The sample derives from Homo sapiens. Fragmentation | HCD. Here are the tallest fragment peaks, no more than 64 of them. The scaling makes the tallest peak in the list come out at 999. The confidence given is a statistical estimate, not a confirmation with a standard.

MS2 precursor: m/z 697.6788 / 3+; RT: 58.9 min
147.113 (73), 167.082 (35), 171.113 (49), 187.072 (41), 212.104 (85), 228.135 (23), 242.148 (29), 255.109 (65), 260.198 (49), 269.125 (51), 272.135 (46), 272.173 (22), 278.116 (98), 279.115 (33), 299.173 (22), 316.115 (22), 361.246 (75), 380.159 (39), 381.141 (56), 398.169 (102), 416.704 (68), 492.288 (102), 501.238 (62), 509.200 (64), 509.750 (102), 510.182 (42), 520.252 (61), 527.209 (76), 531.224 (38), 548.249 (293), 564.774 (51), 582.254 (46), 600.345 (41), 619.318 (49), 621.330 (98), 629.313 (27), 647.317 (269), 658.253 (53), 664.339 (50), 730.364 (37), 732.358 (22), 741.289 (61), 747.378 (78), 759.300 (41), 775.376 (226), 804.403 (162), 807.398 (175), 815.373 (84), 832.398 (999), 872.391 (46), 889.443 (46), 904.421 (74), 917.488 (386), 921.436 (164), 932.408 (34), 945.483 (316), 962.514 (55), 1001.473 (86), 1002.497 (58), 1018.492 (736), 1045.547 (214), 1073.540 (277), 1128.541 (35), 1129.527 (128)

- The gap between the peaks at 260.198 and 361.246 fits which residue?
  It works out to 101.048, which fits threonine (T) (residue mass 101.048).

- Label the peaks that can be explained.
  147.113,y1
171.113,int GL
187.072,int GE
212.104,int PN
228.135,int VQ
255.109,b2-NH3
260.198,y2
269.125,int PNG
272.135,b2
299.173,int QGL
316.115,int GEE
361.246,y3
398.169,int PNGE
416.704,b7++
492.288,y4
501.238,y9-NH3++
509.750,y9++
520.252,a4
527.209,int PNGEE
531.224,b4-NH3
548.249,b4
564.774,y10-H2O++
619.318,a5
621.330,y5
629.313,b5-H2O
647.317,b5
658.253,int PNGEEM
732.358,y6-H2O
747.378,a6
775.376,b6
804.403,a7
807.398,y7
815.373,b7-NH3
832.398,b7
917.488,a8
921.436,y8
945.483,b8
1001.473,y9-NH3
1018.492,y9
1045.547,a9
1073.540,b9
1128.541,y10-H2O
1129.527,y10-NH3

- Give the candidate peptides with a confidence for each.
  {"DRFEVQGLQPNGEEMTLK": 0.99}

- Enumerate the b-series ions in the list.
  b2, b4, b5, b6, b7, b8 and b9.

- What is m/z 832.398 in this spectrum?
  It is b7 at m/z 832.398: the first 7 residues (DRFEVQG), charge 1+.

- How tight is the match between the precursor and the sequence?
  Calculated m/z: 697.6774; error: +2.1 ppm.